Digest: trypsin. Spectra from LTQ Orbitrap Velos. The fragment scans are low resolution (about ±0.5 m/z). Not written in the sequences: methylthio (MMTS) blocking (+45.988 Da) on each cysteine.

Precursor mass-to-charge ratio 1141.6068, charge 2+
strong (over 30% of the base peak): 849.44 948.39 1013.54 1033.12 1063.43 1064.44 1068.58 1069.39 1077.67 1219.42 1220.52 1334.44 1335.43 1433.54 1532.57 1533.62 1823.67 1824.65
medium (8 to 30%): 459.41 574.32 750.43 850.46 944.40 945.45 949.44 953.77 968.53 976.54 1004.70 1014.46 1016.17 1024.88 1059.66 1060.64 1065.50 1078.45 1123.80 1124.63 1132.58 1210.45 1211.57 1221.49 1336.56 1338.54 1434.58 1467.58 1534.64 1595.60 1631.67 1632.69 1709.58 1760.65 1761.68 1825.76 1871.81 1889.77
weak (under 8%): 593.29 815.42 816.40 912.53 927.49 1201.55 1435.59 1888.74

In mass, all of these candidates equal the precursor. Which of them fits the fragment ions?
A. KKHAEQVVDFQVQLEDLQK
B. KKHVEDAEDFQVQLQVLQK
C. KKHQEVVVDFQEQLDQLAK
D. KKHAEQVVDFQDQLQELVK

C - KKHQEVVVDFQEQLDQLAK.

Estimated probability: 0.99
Fragment ions: 574.32 [y5]; 750.43 [b6]; 815.42 [y7]; 816.40 [y14^2]; 849.44 [b7]; 850.46 [b7 isotope]; 912.53 [b15^2]; 927.49 [y8-17]; 944.40 [y8]; 945.45 [y8 isotope]; 948.39 [b8]; 949.44 [b8 isotope]; 976.54 [b16^2]; 1013.54 [y17^2]; 1033.12 [b17^2]; 1063.43 [b9]; 1064.44 [b9 isotope]; 1068.58 [b18^2 or y18-18^2]; 1077.67 [y18^2]; 1132.58 [prec-18^2]; 1201.55 [y10-18]; 1210.45 [b10]; 1219.42 [y10]; 1220.52 [y10 isotope]; 1334.44 [y11]; 1335.43 [y11 isotope]; 1338.54 [b11]; 1433.54 [y12]; 1434.58 [y12 isotope]; 1467.58 [b12]; 1532.57 [y13]; 1533.62 [y13 isotope]; 1595.60 [b13]; 1631.67 [y14]; 1632.69 [y14 isotope]; 1760.65 [y15]; 1761.68 [y15 isotope]; 1823.67 [b15]; 1824.65 [b15 isotope]; 1871.81 [y16-17]; 1888.74 [y16]; 1889.77 [y16 isotope]